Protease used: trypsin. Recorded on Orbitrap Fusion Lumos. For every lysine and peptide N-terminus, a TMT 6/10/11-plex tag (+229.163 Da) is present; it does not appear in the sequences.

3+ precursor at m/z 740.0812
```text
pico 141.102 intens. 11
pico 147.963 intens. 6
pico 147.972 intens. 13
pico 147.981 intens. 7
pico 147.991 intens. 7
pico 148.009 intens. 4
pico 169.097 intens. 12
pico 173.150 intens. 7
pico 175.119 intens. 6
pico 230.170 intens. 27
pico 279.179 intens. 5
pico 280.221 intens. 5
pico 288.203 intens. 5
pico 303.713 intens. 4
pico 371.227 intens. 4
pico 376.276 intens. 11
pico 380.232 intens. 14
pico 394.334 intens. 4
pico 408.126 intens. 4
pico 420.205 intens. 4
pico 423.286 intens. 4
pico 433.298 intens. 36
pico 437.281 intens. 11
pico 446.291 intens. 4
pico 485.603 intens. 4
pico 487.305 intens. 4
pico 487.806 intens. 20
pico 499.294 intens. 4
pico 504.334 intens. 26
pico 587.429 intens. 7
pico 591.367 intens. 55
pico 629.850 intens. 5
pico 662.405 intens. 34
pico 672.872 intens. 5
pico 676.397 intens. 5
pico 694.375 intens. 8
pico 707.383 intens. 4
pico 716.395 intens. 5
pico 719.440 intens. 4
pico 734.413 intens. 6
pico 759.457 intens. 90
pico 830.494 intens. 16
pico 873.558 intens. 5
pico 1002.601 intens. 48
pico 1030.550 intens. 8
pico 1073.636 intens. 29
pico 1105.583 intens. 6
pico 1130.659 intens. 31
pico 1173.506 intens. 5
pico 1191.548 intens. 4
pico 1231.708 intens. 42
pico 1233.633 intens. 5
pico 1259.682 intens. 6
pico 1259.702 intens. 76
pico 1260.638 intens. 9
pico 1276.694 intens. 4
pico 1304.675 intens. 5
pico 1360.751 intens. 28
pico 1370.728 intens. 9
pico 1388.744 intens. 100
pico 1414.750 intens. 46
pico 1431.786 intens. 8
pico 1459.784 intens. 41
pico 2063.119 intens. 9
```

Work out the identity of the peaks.
1388.744 = b9; 759.457 = y6; 1259.702 = b8; 591.367 = y4; 1002.601 = b5; 1231.708 = a8; 1459.784 = b10; 433.298 = y2; 662.405 = y5; 1130.659 = b7; 1073.636 = b6; 1360.751 = a9; 230.170 = tag ion; 504.334 = y3; 830.494 = y7; 380.232 = y6++; 169.097 = internal-AP; 141.102 = internal-AP-CO; 437.281 = b4++; 376.276 = y1; 1370.728 = b9-H2O; 1431.786 = a10; 587.429 = b1; 734.413 = prec-NH3+++; 873.558 = b4; 487.305 = y3-NH3; 371.227 = y6-H2O++

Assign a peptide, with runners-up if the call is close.
KTGQEAGEEAPASAGK
Confidence in the match: confident, 99%
Not ruled out: none

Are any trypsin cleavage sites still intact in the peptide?
Number missed: 1, directly after K1.

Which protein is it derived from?
Cell growth-regulating nucleolar protein (LOC606831, A0A8C0SSF9), residues 225 to 240; it is shared, with other genes numbering 2.

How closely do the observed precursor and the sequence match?
The calculated value is m/z 740.0809, and the resulting error is +0.4 ppm.